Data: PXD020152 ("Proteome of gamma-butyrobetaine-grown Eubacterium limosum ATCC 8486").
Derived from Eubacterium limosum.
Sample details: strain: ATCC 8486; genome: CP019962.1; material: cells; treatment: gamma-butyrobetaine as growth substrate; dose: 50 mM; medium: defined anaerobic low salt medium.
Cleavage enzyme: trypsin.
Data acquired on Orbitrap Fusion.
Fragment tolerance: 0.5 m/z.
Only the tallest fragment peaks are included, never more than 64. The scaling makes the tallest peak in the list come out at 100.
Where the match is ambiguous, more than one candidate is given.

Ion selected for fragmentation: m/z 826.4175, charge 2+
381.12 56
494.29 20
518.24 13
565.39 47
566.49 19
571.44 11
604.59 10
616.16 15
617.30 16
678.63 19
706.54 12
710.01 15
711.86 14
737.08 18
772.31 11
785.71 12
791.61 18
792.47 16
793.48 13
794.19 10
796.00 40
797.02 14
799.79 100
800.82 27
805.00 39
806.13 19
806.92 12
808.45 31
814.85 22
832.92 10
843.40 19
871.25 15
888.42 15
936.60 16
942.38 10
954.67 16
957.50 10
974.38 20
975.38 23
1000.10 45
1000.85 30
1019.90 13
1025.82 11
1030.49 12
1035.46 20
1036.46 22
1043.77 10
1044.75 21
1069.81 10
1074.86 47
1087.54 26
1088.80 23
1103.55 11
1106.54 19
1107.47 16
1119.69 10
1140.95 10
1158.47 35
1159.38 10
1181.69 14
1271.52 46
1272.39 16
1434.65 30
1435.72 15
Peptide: AVEDMADELIALYAK [99%]
Modified residues: none
Chemical formula: C73H118N16O25S
Precursor error: +1.8 ppm
Share of listed intensity explained: 36%
Cleavages seen: 8 of 14
From protein: Transcription-repair-coupling factor (mfd, A0ABT5UUY4)
Position in protein: 557-571
Observed mass: 1650.820 Da
Residues whose order the peaks leave open: A1-M5, D7-E8, A14-K15
Peaks accounted for: 381.12: y3, 494.29: y4, 518.24: a5 or y9 2+, 565.39: y5, 566.49: y5 isotope, 617.30: b6, 678.63: y6, 791.61: y7, 843.40: b8-H2O, 974.38: b9, 1035.46: y9, 1087.54: b10, 1106.54: y10, 1107.47: y10 isotope, 1158.47: b11, 1159.38: b11 isotope, 1271.52: b12, 1272.39: b12 isotope, 1434.65: b13, 1435.72: b13 isotope